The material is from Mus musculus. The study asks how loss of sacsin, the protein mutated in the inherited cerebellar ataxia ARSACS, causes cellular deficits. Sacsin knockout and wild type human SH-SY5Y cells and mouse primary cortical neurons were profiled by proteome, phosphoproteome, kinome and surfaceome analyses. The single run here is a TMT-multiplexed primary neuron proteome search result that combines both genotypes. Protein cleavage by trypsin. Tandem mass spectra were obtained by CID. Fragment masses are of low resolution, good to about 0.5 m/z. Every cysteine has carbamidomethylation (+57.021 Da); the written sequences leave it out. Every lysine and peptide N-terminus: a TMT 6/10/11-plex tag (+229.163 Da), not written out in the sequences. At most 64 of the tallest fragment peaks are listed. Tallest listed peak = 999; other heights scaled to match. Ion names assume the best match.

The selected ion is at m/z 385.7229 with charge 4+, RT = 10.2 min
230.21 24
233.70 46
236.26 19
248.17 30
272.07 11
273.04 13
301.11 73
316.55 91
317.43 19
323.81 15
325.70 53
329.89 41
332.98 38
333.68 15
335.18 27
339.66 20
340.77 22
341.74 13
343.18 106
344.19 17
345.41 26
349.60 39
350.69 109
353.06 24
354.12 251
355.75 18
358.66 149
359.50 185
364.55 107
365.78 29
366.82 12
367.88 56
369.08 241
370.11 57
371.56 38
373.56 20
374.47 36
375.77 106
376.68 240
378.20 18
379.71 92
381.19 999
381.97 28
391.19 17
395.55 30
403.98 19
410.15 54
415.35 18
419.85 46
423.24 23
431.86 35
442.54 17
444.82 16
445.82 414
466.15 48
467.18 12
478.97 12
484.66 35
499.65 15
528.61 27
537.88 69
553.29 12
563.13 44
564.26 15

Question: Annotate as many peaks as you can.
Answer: 369.08 is y(3), 370.11 is y(3) iso1, 381.19 is p-H2O++++

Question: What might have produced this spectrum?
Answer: RHGAPAAPSPPPR
How sure: high, 90%
Other contenders: none

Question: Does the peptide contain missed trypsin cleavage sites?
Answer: The missed-cleavage count is 1, with no cut after R1.